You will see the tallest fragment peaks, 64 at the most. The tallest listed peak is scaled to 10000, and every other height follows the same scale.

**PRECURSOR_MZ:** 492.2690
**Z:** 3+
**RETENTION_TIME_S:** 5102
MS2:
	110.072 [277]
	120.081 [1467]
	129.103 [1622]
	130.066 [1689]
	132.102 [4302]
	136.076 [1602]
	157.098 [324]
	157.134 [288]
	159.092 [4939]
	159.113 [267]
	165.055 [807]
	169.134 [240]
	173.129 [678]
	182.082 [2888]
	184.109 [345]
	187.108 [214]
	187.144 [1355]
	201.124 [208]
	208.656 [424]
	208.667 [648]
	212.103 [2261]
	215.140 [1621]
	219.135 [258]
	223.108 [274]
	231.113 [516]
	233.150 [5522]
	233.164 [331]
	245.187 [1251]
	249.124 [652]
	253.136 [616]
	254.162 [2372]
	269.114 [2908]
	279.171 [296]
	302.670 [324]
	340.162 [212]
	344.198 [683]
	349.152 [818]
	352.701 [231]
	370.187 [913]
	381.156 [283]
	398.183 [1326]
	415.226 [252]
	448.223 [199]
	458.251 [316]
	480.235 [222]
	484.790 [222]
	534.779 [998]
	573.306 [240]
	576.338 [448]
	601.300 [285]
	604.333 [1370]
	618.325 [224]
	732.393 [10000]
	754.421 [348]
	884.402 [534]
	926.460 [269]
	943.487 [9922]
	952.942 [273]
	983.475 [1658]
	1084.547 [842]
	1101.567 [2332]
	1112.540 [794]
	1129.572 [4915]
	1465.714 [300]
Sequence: RPHNVQPNWITL
Probability: 99%
Next best: none
Mods: none
Molecular formula: C67H103N21O17
Calculated monoisotopic mass: 1473.7841 Da
Precursor mass error: +0.7 ppm
Bond coverage: 9 of 11
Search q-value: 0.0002
Species: Homo sapiens
Stretches of unproven order: R1-P2, H3-N4
Identified fragments:
ion	m/z
imm H	110.072
y1	132.102
imm W	159.092
PN-28 internal	184.109
b3-18^2	187.108
PN internal	212.103
y2-18	215.140
y2	233.150
b4^2	253.136
b2	254.162
b5^2	302.670
QPN internal	340.162
PNW internal	398.183
b7^2	415.226
a5	576.338
b5	604.333
b6	732.393
b8-17	926.460
b8	943.487
a9	1101.567
b9-17	1112.540
b9	1129.572

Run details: Sampled organism(s): Homo sapiens. Sample conditions: material: ovarian tumor tissue; clinical group: high-grade serous ovarian carcinoma; extract: MHC class I immunoprecipitated peptides (W6/32). Prep note: protease digestion skipped. Spectra were acquired on Q Exactive HF.